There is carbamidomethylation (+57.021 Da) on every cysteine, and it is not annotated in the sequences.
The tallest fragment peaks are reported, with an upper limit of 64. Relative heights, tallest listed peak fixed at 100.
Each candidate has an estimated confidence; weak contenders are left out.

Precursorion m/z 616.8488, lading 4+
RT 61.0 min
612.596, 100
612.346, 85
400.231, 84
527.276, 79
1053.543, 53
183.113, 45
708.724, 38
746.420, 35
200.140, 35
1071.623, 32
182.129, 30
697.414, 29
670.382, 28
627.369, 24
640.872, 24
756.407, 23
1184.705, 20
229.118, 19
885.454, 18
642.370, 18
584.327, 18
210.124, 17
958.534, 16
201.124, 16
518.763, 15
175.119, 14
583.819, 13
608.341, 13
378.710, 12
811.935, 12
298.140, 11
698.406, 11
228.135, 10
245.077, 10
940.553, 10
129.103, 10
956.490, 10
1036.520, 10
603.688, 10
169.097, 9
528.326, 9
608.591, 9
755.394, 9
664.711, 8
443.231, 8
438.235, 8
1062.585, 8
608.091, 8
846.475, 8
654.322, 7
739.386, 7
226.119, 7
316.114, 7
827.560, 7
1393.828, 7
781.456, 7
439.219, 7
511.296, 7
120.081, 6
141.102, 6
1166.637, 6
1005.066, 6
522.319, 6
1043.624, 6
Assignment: ARVGTVLGQRFLLPAENNKPQR
How sure: 90%
Elemental formula: C108H182N36O30
Precursor mass error: -6.6 ppm
Cleavages seen: 10 of 21
Protein's organism: Homo sapiens
Measured neutral mass: 2463.366 Da
Fragment matches: F immonium (120.081) | internal-PA-CO (141.102) | internal-PA (169.097) | y1 (175.119) | internal-TV-H2O (183.113) | internal-TV (201.124) | internal-PQ (226.119) | internal-PAE (298.140) | y6++ (378.710) | y3 (400.231) | y7++ (443.231) | y4-NH3 (511.296) | y9-NH3++ (518.763) | y9++ (527.276) | y4 (528.326) | y10++ (583.819) | precursor-H2O++++ (612.346) | precursor-NH3++++ (612.596) | y5 (642.370) | internal-PAENNK (654.322) | y6-NH3 (739.386) | y20+++ (746.420) | y6 (756.407) | y7 (885.454) | y8 (956.490) | y9-NH3 (1036.520) | y9 (1053.543) | y10 (1166.637)

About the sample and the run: The sample under study is from Homo sapiens. The technique used to fragment the peptides was HCD.